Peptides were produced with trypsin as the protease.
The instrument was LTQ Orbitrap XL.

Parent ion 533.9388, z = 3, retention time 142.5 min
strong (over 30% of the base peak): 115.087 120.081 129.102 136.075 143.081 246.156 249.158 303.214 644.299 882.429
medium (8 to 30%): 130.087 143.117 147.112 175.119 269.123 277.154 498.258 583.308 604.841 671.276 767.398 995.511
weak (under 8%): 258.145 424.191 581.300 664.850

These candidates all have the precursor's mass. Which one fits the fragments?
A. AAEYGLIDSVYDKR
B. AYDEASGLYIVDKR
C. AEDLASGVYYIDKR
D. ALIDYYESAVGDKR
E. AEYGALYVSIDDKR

Candidate A: AAEYGLIDSVYDKR. Count of matched b and y ions: 10 for A, 2 for B, 3 for C, 2 for D and 4 for E.

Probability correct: 99%
Fragment ions: {"y(1)": 175.119, "y(2)": 303.214, "y(4)": 581.300, "y(6)": 767.398, "y(7)": 882.429, "y(8)": 995.511, "y(8)^2+": 498.258, "y(10)^2+": 583.308, "y(11)^2+": 664.850, "b(2)": 143.081, "a(2)": 115.087, "Imm-Y": 136.075}